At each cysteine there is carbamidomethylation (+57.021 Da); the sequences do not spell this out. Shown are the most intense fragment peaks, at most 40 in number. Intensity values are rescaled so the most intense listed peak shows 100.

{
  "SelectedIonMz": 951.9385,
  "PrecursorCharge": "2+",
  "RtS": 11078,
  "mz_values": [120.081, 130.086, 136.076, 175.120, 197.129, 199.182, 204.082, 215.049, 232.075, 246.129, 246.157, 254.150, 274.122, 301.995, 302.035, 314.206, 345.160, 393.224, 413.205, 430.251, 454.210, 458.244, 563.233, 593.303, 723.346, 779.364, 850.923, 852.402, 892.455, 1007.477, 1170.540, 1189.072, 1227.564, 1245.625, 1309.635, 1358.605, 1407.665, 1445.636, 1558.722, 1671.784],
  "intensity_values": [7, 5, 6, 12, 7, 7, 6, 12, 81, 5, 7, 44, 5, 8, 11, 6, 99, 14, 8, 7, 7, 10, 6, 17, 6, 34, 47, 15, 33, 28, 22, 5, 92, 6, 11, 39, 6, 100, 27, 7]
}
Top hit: ACLISMGYDLGEAEFAR - 0.99
Formula: C82H127N21O27S2
Monoisotopic mass: 1901.8652 Da
Explained intensity: 75%
From protein: Alpha-actinin-2 (ACTN2, P35609)
Residues: 780-796
Measured neutral mass: 1901.862 Da
Labelled peaks:
175.120: y1
246.157: y2
393.224: y3
593.303: y5
779.364: y7
892.455: y8
1007.477: y9
1170.540: y10
1227.564: y11
1358.605: y12
1445.636: y13
1558.722: y14
232.075: b2
345.160: b3
458.244: b4
204.082: a2
430.251: a4
246.129: int(CL-28)
274.122: int(CL)
314.206: int(LIS)
120.081: imm(F)
136.076: imm(Y)

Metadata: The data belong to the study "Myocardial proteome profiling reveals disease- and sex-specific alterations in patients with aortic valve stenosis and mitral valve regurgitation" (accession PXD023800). Sample: Homo sapiens. Conditions of this sample: run type: pooled QC; method: Q Exactive HF-X, label-free data-dependent acquisition, unfractionated. Digestion was done with trypsin. Tandem mass spectra were obtained by HCD.